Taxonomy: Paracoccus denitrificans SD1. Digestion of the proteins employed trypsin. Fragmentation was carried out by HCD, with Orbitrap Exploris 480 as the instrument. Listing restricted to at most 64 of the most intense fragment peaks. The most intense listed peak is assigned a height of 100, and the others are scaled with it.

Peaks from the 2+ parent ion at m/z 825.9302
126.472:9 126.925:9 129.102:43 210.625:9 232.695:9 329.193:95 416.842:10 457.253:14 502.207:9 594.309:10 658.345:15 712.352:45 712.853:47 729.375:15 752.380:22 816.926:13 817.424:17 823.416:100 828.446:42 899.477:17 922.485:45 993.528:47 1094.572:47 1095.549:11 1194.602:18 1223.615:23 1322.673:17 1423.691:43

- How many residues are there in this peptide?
  16 residues in total.

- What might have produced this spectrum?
  KVAEETAVASAHQPGR (confidence 0.99)

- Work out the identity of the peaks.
    329.193 y3
  457.253 y4
  594.309 y5
  658.345 b6
  712.352 y14 2+
  712.853 y14 2+ M+1
  729.375 b7
  752.380 y7
  816.926 precursor-H2O 2+
  817.424 precursor-NH3 2+
  823.416 y8
  828.446 b8
  899.477 b9
  922.485 y9
  993.528 y10
  1094.572 y11
  1194.602 b12
  1223.615 y12
  1322.673 b13
  1423.691 y14

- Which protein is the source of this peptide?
  aldehyde dehydrogenase (NAD(+)) (Pden_2755, A1B5P5), residues 307 to 322.

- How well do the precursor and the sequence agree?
  Error -1.6 ppm vs. calculated m/z 825.9315.

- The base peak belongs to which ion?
  That's y8 at m/z 823.416, in other words the last 8 residues (ASAHQPGR), charge 1+.

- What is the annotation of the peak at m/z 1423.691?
  The ion at m/z 1423.691 is y14, corresponding to the last 14 residues (AEETAVASAHQPGR), charge 1+.